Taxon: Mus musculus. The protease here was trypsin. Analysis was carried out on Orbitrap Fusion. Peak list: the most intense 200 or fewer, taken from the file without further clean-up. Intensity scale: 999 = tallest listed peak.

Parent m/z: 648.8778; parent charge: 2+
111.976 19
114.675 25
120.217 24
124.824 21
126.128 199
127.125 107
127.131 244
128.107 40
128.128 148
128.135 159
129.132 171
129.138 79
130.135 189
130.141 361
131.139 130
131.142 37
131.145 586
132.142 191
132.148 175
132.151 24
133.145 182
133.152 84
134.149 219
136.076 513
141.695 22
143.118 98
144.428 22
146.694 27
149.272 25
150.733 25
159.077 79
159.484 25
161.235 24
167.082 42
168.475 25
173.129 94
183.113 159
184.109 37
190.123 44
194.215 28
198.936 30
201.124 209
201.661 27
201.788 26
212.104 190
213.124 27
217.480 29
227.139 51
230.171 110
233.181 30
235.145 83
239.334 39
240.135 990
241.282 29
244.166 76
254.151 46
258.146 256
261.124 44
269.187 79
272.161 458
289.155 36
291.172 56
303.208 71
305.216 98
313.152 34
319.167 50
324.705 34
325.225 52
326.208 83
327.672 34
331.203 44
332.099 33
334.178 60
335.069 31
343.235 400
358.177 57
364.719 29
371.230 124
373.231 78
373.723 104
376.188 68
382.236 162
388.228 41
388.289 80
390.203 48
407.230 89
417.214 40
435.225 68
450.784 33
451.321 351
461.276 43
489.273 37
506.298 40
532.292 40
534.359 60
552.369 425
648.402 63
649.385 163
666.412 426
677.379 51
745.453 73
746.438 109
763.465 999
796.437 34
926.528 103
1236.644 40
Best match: VTGLYPNTK[TMTpro]
Probability: 99%
Other contenders: none
PTMs: a TMTpro tag on K9
Formula: C53[13C]7H98N12[15N]2O17
Error: +0.0 ppm
Matched intensity: 79%
Backbone bonds with an ion: 7 of 8
Protein match: Contactin-2 (Cntn2, Q61330)
Location: 877-885
Measured neutral mass: 1295.741 Da
Peak assignments: 763.465 [y4]; 240.135 [b3-H2O]; 131.145 [tag reporter]; 136.076 [Imm-Y]; 272.161 [TGL internal]; 666.412 [y3]; 552.369 [y2]; 343.235 [a4]; 130.141 [tag reporter]; 451.321 [y1]; 258.146 [b3]; 127.131 [tag reporter]; 134.149 [tag reporter]; 201.124 [b2]; 126.128 [tag reporter]; 132.142 [tag reporter]; 212.104 [PN internal]; 130.135 [tag reporter]; 133.145 [tag reporter]; 132.148 [tag reporter]; 129.132 [tag reporter]; 382.236 [y4 2+]; 183.113 [b2-H2O]; 128.135 [tag reporter]; 128.128 [tag reporter]; 131.139 [tag reporter]; 371.230 [b4]; 746.438 [y4-NH3]; 127.125 [tag reporter]; 373.723 [y4-NH3 2+]; 926.528 [y5]; 305.216 [intact tag]; 173.129 [a2]; 133.152 [tag reporter]; 129.138 [tag reporter]; 159.077 [TG internal]; 373.231 [y4-H2O 2+]; 745.453 [y4-H2O]; 435.225 [TGLY internal]; 648.402 [y3-H2O]; 534.359 [y2-H2O]; 334.178 [GLY internal]; 254.151 [TGL-H2O internal]; 261.124 [YP internal]; 131.142 [tag reporter]; 184.109 [PN-CO internal]; 313.152 [PNT internal]; 132.151 [tag reporter]